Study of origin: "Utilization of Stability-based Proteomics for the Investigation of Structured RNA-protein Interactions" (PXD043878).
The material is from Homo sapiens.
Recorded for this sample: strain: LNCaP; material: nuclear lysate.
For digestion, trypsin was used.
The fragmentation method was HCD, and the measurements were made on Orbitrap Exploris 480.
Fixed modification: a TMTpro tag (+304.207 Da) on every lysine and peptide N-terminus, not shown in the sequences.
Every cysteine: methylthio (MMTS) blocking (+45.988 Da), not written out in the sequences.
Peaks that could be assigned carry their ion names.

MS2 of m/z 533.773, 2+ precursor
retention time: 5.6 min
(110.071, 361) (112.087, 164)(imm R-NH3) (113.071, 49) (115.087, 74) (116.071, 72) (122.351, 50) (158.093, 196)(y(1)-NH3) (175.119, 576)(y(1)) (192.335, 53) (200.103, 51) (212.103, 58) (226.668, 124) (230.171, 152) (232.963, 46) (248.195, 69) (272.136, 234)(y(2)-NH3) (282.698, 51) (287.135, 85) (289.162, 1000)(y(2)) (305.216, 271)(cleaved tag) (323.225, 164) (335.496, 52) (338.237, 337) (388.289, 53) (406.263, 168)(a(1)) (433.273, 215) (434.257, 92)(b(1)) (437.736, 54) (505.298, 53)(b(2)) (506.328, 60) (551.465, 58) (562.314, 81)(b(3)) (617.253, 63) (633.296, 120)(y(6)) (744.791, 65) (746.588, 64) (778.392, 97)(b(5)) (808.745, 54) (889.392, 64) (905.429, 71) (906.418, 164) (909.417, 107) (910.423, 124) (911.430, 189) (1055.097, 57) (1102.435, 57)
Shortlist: {"EAGTDNR": "95%"}
Elemental formula: C36[13C]7H72N12[15N]2O17; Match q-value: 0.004; From protein: tRNA (adenine(58)-N(1))-methyltransferase non-catalytic subunit TRM6 (TRMT6, Q9UJA5); Location: 89-95; Residues the ladder does not order: T4-D5